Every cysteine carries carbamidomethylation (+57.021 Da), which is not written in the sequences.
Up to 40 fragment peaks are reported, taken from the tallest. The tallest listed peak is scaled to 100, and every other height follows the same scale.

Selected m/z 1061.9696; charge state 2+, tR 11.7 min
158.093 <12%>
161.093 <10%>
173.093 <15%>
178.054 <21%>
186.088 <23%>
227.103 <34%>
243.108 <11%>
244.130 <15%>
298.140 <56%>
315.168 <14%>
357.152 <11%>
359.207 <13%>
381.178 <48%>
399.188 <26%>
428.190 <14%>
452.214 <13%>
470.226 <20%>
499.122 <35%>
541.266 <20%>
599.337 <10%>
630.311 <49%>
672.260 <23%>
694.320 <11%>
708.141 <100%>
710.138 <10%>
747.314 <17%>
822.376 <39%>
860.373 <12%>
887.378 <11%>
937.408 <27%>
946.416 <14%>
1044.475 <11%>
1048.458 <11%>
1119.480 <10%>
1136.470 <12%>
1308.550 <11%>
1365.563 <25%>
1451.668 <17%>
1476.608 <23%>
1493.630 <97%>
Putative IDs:
1. NAGNAEDPHTETQQPEATAAA: 99%
Modifications: none
Chemical formula: C85H131N27O37
Calculated monoisotopic mass: 2121.9199 Da
Precursor mass error: +2.2 ppm
Matched intensity: 65%
Backbone bonds with an ion: 11 of 20
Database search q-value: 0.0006
Protein's organism: Homo sapiens
Observed mass: 2121.925 Da
Residues the ladder does not order: N1-A2, E6-D7, P8-E11, T12-Q13, P15-E16, A17-T18
Fragment ions: 161.09 y_2; 630.31 y_7; 1451.67 y_14; 186.09 b_2; 243.11 b_3; 357.15 b_4; 428.19 b_5; 672.26 b_7; 1136.47 b_11; 1365.56 b_13; 1493.63 b_14; 747.31 b_14++; 860.37 b_16++; 946.42 b_18++; 315.17 y_4-H2O; 1476.61 b_14-NH3; 887.38 b_17-NH3++; 937.41 b_18-H2O++; 158.09 a_2; 173.09 internal AT; 227.10 internal PE; 244.13 internal ATA; 298.14 internal PEA; 399.19 internal PEAT; 470.23 internal PEATA; 541.27 internal PEATAA; 694.32 internal PHTETQ

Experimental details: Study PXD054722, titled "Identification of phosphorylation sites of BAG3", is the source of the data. Material from Homo sapiens was analysed. The study asks which BAG3 residues are phosphorylated by CaMKII, a kinase activated during proteasome inhibition. FLAG-tagged BAG3 was co-expressed in HEK293 cells with an empty Myc vector or with CaMKIIβ or CaMKIIδ (D-S) Myc constructs. BAG3 was then immunopurified and its phosphosites were mapped by LC-MS/MS. Anti-FLAG immunoprecipitation of BAG3-FLAG, SDS-PAGE, band excision, in-gel trypsin digestion; EASY-nLC 1000 nanoLC, homemade C18 column, Q Exactive Plus DDA (top 20), phospho-S/T/Y search in Proteome Discoverer 2.4. Recorded for this sample: strain: HEK293; material: cells; genotype: BAG3-FLAG + CaMKIIβ(D-S)-Myc overexpression; extract: anti-FLAG immunoprecipitate, BAG3 gel band, trypsin digest. Cleaved with trypsin. Note that fragmentation was by HCD.